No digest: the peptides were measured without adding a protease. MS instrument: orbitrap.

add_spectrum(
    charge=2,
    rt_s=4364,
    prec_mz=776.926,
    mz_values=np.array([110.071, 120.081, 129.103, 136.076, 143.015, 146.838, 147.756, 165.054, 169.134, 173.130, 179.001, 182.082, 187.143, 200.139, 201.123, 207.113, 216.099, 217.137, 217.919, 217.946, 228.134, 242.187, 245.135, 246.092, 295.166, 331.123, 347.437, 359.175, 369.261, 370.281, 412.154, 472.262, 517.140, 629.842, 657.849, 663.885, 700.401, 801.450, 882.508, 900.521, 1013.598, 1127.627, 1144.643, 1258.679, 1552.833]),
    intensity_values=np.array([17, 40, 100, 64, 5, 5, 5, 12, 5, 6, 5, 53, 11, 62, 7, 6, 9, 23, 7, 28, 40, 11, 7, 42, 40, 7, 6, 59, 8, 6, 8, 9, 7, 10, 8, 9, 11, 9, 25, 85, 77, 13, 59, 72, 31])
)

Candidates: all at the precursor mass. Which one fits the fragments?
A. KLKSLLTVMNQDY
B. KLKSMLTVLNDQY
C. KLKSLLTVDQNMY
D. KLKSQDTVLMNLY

Choose D, KLKSQDTVLMNLY.

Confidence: confident
Peak annotations: Y immonium at 136.076 | TV-CO internal at 173.130 | y1 at 182.082 | NL-CO internal at 200.139 | TV internal at 201.123 | SQ internal at 216.099 | NL internal at 228.134 | b2 at 242.187 | MN internal at 246.092 | y2 at 295.166 | SQD internal at 331.123 | LMN internal at 359.175 | b3 at 370.281 | LMNL internal at 472.262 | b11²⁺ at 629.842 | b6 at 700.401 | b7 at 801.450 | b8-H2O at 882.508 | b8 at 900.521 | b9 at 1013.598 | b10-NH3 at 1127.627 | b10 at 1144.643 | b11 at 1258.679 | precursor at 1552.833